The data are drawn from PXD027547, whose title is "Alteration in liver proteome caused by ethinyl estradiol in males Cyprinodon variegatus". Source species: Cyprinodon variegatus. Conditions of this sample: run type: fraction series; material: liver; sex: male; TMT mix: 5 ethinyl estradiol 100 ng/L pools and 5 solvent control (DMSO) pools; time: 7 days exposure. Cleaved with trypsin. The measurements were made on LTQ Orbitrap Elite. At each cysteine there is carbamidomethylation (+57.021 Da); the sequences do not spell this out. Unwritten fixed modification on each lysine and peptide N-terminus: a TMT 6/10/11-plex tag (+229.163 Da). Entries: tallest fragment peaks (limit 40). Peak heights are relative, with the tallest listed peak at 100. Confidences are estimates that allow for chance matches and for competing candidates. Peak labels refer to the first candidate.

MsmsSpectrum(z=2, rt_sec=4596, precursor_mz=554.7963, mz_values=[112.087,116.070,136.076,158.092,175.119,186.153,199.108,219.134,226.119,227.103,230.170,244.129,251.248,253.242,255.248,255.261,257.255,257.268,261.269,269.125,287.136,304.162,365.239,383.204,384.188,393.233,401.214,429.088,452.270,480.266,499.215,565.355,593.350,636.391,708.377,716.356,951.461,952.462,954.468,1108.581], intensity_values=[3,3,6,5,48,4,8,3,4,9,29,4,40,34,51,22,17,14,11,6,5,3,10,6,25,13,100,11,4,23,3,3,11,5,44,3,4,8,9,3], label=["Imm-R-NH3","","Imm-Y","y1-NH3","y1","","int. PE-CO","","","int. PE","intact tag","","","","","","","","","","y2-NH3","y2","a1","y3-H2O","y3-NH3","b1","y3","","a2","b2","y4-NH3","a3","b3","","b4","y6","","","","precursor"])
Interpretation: YSIDPER
Confidence: 0.99
Molecular formula: C46[13C]4H78N11[15N]O16; Theoretical neutral mass: 1107.5763 Da; Matched intensity: 59%; Cleavages seen: 6 of 6; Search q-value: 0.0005; Observed mass: 1107.578 Da; Order not shown by the fragments: none